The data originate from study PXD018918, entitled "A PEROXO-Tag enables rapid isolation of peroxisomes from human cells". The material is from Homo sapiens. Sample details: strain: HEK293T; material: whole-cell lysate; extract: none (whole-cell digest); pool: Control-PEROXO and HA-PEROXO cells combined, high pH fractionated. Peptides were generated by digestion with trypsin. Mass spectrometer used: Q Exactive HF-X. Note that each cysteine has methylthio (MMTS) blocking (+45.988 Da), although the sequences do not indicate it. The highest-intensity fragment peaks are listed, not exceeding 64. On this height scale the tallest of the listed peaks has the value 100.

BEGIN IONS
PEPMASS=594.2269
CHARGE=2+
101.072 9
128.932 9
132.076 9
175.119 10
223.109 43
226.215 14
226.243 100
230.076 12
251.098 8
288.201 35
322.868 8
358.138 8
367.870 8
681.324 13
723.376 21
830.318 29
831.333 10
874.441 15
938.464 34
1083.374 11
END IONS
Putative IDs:
* NDQCYDDIR (prob. 0.99)
Modifications: only the fixed ones; Monoisotopic mass: 1186.4383 Da; Matched intensity: 28%; Bonds covered: 5 of 8; Protein: Coronin-1C (CORO1C, Q9ULV4); Organism: Homo sapiens; Residues the ladder does not order: N1-D2, Y5-D7
Explained peaks: y1 (175.119) | y2 (288.201) | y5 (681.324) | y6 (830.318) | b2 (230.076) | b3 (358.138) | Imm-Q (101.072)